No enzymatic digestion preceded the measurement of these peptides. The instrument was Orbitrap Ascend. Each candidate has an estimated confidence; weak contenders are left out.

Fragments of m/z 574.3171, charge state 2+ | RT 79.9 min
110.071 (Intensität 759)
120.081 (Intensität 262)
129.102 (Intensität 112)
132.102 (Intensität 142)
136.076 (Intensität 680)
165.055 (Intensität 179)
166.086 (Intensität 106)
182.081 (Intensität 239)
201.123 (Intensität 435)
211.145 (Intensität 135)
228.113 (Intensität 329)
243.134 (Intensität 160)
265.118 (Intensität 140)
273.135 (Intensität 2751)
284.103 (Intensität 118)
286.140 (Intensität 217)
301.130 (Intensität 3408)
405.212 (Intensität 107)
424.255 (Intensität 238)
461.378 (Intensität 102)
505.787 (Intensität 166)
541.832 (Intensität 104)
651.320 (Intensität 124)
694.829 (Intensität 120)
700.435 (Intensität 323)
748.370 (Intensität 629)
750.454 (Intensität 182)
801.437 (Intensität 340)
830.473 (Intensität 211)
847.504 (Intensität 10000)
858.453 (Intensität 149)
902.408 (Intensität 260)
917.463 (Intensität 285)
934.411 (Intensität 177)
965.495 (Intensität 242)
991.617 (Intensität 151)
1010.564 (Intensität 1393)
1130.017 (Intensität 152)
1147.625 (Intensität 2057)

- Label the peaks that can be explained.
  * 166.086 = y1
* 750.454 = y6
* 847.504 = y7
* 424.255 = y7(2+)
* 1010.564 = y8
* 505.787 = y8(2+)
* 301.130 = b2
* 830.473 = y7-NH3
* 273.135 = a2
* 1147.625 = precursor
* 211.145 = PL internal
* 110.071 = H immonium
* 120.081 = F immonium
* 136.076 = Y immonium

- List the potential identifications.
  1. HYPLTTLRF	very strong

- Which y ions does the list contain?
  y1, y6, y7 and y8.

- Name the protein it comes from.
  Tensin-4 (TNS4, Q8IZW8), residues 643 to 651.

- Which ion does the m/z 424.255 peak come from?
  mz=424.255; ion=y7(2+); description=the last 7 residues (PLTTLRF), charge 2+